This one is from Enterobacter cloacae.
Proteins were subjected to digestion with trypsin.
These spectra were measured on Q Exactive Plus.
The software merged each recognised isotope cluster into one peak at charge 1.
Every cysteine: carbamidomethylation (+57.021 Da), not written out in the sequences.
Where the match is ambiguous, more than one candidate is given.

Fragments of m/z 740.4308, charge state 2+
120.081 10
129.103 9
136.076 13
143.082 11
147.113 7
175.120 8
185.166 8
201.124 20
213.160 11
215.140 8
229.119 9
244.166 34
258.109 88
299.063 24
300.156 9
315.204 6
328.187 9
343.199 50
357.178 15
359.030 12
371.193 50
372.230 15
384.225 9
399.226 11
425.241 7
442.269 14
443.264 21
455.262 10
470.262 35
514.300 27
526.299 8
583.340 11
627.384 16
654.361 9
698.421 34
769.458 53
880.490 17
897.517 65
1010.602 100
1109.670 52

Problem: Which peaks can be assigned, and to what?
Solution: 147.113 (y1 +K), 244.166 (y2 +P), 315.204 (y3 +A), 443.264 (y5 +AG), 514.300 (y6 +A), 627.384 (y7 +I), 698.421 (y8 +A), 769.458 (y9 +A), 897.517 (y10 +Q), 1010.602 (y11 +L), 1109.670 (y12 +V), 143.082 (b2 +AA), 258.109 (b3 +D), 371.193 (b4 +I), 470.262 (b5 +V), 129.103 (y1-H2O), 880.490 (y10-NH3), 343.199 (a4), 442.269 (a5), 185.166 (int. IV-CO), 201.124 (int. DI-CO), 213.160 (int. IV), 229.119 (int. DI), 300.156 (int. ADI), 328.187 (int. DIV), 384.225 (int. LQAA), 399.226 (int. ADIV)

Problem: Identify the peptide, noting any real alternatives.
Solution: AADIVLQAAIAAGAPK (0.99)

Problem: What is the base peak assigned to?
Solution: Peak at m/z 1010.602, assigned y11: the last 11 residues (LQAAIAAGAPK), charge 1+.

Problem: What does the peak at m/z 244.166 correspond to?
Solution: The peak at m/z 244.166 is assigned to y2, which represents the last 2 residues (PK), charge 1+.